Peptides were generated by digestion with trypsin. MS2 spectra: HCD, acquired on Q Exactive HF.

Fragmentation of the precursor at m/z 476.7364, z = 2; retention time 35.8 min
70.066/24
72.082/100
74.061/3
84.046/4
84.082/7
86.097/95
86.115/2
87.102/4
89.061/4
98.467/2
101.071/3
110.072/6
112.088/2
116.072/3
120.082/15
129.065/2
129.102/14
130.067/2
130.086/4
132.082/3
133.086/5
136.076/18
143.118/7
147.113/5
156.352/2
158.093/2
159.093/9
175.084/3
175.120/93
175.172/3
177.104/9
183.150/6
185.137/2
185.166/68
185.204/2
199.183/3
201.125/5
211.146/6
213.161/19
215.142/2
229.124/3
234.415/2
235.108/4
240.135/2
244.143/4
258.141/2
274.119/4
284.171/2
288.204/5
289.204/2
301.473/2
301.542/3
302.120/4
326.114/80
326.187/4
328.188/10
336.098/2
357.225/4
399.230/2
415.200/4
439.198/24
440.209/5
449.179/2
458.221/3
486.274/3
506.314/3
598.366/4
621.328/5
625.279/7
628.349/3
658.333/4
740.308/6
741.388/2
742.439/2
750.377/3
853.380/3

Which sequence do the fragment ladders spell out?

For the precursor at m/z 476.7364 in charge state 2+, the neutral mass is 951.458 Da.

y series, read from the C-terminus, beginning at water plus a proton (19.018):
y1 175.120: +156.102 = R
y2 326.114: +150.994 = C(+47.98)
y3 439.198: +113.084 = L/I
y4 625.279: +186.081 = W
y5 740.308: +115.029 = D
Delta (MH+ - last y): 212.16 = a gap that could be L/I + V

b series read N-terminus first; origin at a proton (1.007):
b2 213.161: +212.154 = a gap that could be L/I + V
b3 328.188: +115.027 = D

What the steps support is [212.154 Da]DWLC[Trioxidation]R; they leave the rest open. I and L are not distinguished.

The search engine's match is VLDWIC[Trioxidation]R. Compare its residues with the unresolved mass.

- VL: calculated 212.152, observed 212.154
The peptide's calculated mass is 951.448 Da.

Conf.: 0.90
Fragment annotation:
72.082: Imm-V
86.097: Imm-L/I
175.120: y(1)
326.114: y(2)
185.166: a(2)
439.198: y(3)
213.161: b(2)
328.188: b(3)
159.093: Imm-W
625.279: y(4)
740.308: y(5)
415.200: internal-LDW
87.102: Imm-L/I iso1
158.093: y(1)-17
112.088: Imm-R-17